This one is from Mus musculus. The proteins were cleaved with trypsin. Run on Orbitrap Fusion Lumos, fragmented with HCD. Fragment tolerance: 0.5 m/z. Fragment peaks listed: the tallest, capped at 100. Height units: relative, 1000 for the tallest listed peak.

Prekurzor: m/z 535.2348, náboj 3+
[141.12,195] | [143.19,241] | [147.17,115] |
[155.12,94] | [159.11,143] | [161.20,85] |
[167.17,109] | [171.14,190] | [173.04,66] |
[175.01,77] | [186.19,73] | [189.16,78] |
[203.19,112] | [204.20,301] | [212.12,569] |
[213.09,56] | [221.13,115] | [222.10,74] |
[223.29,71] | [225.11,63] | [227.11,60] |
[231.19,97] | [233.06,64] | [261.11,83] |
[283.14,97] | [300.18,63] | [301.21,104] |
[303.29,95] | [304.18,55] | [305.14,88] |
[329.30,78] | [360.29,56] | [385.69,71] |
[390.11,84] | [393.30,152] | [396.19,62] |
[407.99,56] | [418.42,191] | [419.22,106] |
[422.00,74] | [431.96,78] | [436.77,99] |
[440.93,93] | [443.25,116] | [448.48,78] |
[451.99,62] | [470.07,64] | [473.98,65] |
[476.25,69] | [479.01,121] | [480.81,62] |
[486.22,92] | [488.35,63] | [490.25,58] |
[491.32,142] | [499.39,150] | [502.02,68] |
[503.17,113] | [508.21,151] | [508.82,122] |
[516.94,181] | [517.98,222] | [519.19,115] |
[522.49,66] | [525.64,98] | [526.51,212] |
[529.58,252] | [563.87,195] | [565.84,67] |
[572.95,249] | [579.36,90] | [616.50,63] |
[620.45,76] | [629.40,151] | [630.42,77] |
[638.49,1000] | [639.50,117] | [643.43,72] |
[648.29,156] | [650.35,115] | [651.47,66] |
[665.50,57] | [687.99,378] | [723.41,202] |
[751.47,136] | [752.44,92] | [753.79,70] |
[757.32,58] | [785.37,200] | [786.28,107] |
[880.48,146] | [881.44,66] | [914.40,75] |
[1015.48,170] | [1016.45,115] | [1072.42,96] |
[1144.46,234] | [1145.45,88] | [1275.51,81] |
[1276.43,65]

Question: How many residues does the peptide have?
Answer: A total of 15 residues.

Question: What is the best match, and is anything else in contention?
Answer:
* GTAVMETEHEEGEGK (near certain, 99%)

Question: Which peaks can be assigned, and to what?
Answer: {"y1": 147.17, "y2": 204.20, "y3 2+": 167.17, "y4": 390.11, "y6": 648.29, "y7": 785.37, "y7 2+": 393.30, "y8": 914.40, "y9": 1015.48, "y9 2+": 508.21, "y10": 1144.46, "y10 2+": 572.95, "y11": 1275.51, "y11 2+": 638.49, "y12 2+": 687.99, "y13 2+": 723.41, "b2": 159.11, "b4": 329.30, "b9 2+": 479.01, "y2-H2O": 186.19, "y9-H2O 2+": 499.39, "y10-H2O 2+": 563.87, "y11-H2O 2+": 629.40, "b2-H2O": 141.12, "b3-H2O": 212.12, "a4": 301.21, "parent-H2O 3+": 529.58, "y7 iso1": 786.28, "y9 iso1": 1016.45, "y10 iso1": 1145.45, "y11 iso1": 1276.43}

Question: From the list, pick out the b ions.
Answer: b2, b4 and b9.